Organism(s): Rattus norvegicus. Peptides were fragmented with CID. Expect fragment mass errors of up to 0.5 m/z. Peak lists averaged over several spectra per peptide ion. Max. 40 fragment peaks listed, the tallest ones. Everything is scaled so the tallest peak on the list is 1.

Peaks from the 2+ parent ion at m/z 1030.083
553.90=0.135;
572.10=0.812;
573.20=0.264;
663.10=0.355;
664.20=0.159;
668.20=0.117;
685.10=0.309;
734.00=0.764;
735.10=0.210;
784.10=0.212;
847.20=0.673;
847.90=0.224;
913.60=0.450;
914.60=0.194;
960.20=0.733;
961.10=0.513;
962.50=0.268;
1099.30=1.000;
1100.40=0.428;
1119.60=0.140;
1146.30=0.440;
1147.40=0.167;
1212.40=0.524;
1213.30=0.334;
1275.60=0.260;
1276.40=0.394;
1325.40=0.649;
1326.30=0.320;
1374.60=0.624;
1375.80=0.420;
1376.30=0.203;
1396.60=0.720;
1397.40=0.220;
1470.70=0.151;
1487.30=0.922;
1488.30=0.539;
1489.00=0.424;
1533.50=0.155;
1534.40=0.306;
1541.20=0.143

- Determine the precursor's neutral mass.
  Neutral mass: 2058.151 Da; formula: (m/z − 1.00728) × 2.

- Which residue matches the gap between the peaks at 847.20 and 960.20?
  The spacing comes out at 113.00. That corresponds to leucine or isoleucine (L/I), residue mass 113.08.

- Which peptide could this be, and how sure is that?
  E[-18.0106]LSTLHALLWEVLPQLSK, confident

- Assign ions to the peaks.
  572.10 (y5), 573.20 (y5 iso1), 663.10 (b6), 664.20 (b6 iso1), 668.20 (y6-NH3), 685.10 (y6), 734.00 (b7), 735.10 (b7 iso1), 784.10 (y7), 847.20 (b8), 960.20 (b9), 961.10 (b9 iso1), 1099.30 (y9), 1100.40 (y9 iso1), 1146.30 (b10), 1147.40 (b10 iso1), 1212.40 (y10), 1213.30 (y10 iso1), 1275.60 (b11), 1325.40 (y11), 1326.30 (y11 iso1), 1374.60 (b12), 1396.60 (y12), 1397.40 (y12 iso1), 1533.50 (y13)

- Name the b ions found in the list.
  b6, b7, b8, b9, b10, b11 and b12.

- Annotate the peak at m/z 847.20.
  The ion b8 gives the peak at m/z 847.20; it corresponds to the first 8 residues (ELSTLHAL), charge 1+.

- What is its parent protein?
  Ras/Rap GTPase-activating protein SynGAP (Syngap1, Q9QUH6), residues 688 to 705.

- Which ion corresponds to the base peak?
  m/z 1099.30 corresponds to y9, i.e. the last 9 residues (WEVLPQLSK), charge 1+.